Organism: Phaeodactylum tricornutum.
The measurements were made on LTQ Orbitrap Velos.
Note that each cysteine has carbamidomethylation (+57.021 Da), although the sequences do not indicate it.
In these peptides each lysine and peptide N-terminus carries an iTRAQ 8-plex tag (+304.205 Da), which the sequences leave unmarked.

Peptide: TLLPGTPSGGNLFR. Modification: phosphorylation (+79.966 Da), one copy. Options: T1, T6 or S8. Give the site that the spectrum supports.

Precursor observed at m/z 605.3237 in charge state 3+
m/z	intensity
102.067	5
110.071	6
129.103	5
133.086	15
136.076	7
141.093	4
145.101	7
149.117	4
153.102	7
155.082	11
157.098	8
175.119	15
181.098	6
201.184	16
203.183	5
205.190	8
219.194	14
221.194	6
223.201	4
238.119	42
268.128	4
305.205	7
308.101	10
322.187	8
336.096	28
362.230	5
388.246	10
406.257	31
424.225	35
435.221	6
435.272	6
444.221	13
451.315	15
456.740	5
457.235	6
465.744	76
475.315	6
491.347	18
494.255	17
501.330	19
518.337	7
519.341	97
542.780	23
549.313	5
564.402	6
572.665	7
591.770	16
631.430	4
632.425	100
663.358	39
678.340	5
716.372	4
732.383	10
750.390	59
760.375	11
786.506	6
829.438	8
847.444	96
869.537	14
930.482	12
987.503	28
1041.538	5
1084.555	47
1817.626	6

With the modification on T6 there is a fit to y8++ at 424.225, y7 at 750.390 and y8 at 847.444; with it on S8 there is not. Ion evidence (b1 at 406.257, b2 at 519.341 and b3 at 632.425) fits T6, not T1. The position is T6, as in TLLPGT(ph)PSGGNLFR.

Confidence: 99%
Peaks accounted for:
mz,ion
175.119,y1
322.187,y2
435.272,y3
549.313,y4
663.358,y6
750.390,y7
847.444,y8
424.225,y8++
591.770,y11++
406.257,b1
519.341,b2
632.425,b3
786.506,b5
732.383,y7-H2O
829.438,y8-H2O
930.482,y9-H3PO4
465.744,y9-H3PO4++
987.503,y10-H3PO4
494.255,y10-H3PO4++
1084.555,y11-H3PO4
542.780,y11-H3PO4++
501.330,b2-H2O
869.537,b6-H3PO4
491.347,a2
572.665,p-H3PO4+++
155.082,int(PG)
336.096,int(PGT(ph))